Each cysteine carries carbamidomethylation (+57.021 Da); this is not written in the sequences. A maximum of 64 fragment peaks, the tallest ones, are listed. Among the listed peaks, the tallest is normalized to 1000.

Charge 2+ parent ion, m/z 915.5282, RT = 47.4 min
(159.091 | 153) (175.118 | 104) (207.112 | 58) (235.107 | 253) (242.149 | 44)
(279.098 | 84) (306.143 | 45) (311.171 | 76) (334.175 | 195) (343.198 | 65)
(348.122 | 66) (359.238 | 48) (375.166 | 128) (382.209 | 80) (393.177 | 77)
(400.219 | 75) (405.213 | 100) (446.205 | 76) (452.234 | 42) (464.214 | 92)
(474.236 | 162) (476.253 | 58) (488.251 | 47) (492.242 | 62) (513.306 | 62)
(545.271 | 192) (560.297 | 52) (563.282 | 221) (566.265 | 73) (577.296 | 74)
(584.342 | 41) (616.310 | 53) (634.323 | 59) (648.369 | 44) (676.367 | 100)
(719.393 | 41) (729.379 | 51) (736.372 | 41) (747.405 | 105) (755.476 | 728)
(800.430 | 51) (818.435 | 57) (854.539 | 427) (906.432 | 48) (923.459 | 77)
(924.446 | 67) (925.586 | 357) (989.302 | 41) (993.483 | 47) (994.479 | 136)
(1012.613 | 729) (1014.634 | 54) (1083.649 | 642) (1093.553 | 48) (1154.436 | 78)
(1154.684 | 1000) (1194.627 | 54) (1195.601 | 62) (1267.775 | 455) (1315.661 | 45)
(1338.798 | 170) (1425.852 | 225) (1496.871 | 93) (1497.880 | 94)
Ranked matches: {"YAVASAIAASAVPSLVLAR": 0.99}
PTMs: none | Elemental formula: C83H140N22O24 | Precursor mass error: +0.4 ppm | Matched intensity: 74% | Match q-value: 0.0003 | Order taken from the database: Y1-A2, P13-V16, L17-A18
Labelled peaks:
(159.091 | 153) [unknown] (175.118 | 104) [y1] (207.112 | 58) [a2] (235.107 | 253) [b2] (242.149 | 44) [int. AVA]
(279.098 | 84) [unknown] (306.143 | 45) [unknown] (311.171 | 76) [unknown] (334.175 | 195) [b3] (343.198 | 65) [int. ASAI]
(348.122 | 66) [unknown] (359.238 | 48) [y3] (375.166 | 128) [unknown] (382.209 | 80) [unknown] (393.177 | 77) [unknown]
(400.219 | 75) [unknown] (405.213 | 100) [b4] (446.205 | 76) [unknown] (452.234 | 42) [unknown] (464.214 | 92) [unknown]
(474.236 | 162) [b5-H2O] (476.253 | 58) [unknown] (488.251 | 47) [unknown] (492.242 | 62) [b5] (513.306 | 62) [unknown]
(545.271 | 192) [b6-H2O] (560.297 | 52) [unknown] (563.282 | 221) [b6] (566.265 | 73) [unknown] (577.296 | 74) [unknown]
(584.342 | 41) [unknown] (616.310 | 53) [unknown] (634.323 | 59) [unknown] (648.369 | 44) [a7] (676.367 | 100) [b7]
(719.393 | 41) [unknown] (729.379 | 51) [b8-H2O] (736.372 | 41) [unknown] (747.405 | 105) [b8] (755.476 | 728) [y7]
(800.430 | 51) [b9-H2O] (818.435 | 57) [b9] (854.539 | 427) [y8] (906.432 | 48) [unknown] (923.459 | 77) [unknown]
(924.446 | 67) [unknown] (925.586 | 357) [y9] (989.302 | 41) [unknown] (993.483 | 47) [unknown] (994.479 | 136) [unknown]
(1012.613 | 729) [y10] (1014.634 | 54) [unknown] (1083.649 | 642) [y11] (1093.553 | 48) [unknown] (1154.436 | 78) [unknown]
(1154.684 | 1000) [y12] (1194.627 | 54) [unknown] (1195.601 | 62) [unknown] (1267.775 | 455) [y13] (1315.661 | 45) [unknown]
(1338.798 | 170) [y14] (1425.852 | 225) [y15] (1496.871 | 93) [y16] (1497.880 | 94) [y16 iso1]

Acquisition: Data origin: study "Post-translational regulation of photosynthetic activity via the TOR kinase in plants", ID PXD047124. The biological material was derived from Nicotiana benthamiana. Experimental condition: material: leaf; treatment: biotin labelling; time: 30 min; extract: streptavidin enrichment of biotinylated proteins. The proteins underwent trypsin digestion. Instrument used: Q Exactive. Fragmentation used: HCD.